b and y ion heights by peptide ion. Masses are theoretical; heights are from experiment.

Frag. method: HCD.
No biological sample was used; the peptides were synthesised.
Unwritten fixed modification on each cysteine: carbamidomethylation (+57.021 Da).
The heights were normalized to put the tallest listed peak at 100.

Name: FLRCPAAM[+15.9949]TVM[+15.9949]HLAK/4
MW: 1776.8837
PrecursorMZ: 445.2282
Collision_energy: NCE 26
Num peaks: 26
147.113 61 y1
218.150 35 y2
261.160 14 b2
289.149 55 b4²⁺
331.234 10 y3
337.676 60 b5²⁺
345.177 8 y9³⁺
373.194 63 b6²⁺
401.207 11 y11³⁺
408.226 36 y7²⁺
408.713 26 b7²⁺
417.261 12 b3
468.293 27 y4
481.744 41 y8²⁺
482.231 31 b8²⁺
506.584 48 y13³⁺
517.262 67 y9²⁺
544.279 44 y14³⁺
552.781 15 y10²⁺
577.292 100 b4
601.307 17 y11²⁺
615.328 54 y5
714.397 25 y6
745.381 21 b6
815.444 59 y7
816.419 39 b7

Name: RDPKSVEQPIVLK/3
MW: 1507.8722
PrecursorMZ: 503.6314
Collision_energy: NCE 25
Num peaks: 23
147.113 15 y1
249.145 4 b4²⁺
260.197 12 y2
272.135 77 b2
292.661 2 b5²⁺
342.195 8 b6²⁺
359.265 4 y3
369.188 2 b3
406.717 6 b7²⁺
470.746 8 b8²⁺
497.283 15 b4
519.272 2 b9²⁺
569.402 23 y5
570.853 2 y10²⁺
575.814 15 b10²⁺
584.315 2 b5
619.379 100 y11²⁺
625.349 31 b11²⁺
681.891 12 b12²⁺
697.461 8 y6
826.503 12 y7
925.572 4 y8
1012.604 10 y9

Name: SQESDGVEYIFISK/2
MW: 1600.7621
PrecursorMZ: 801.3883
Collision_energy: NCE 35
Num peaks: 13
147.113 13 y1
216.098 100 b2
234.145 56 y2
345.140 19 b3
347.229 23 y3
494.297 50 y4
607.381 12 y5
770.445 14 y6
899.487 20 y7
1055.577 13 y9
1170.604 7 y10
1257.636 13 y11
1386.679 9 y12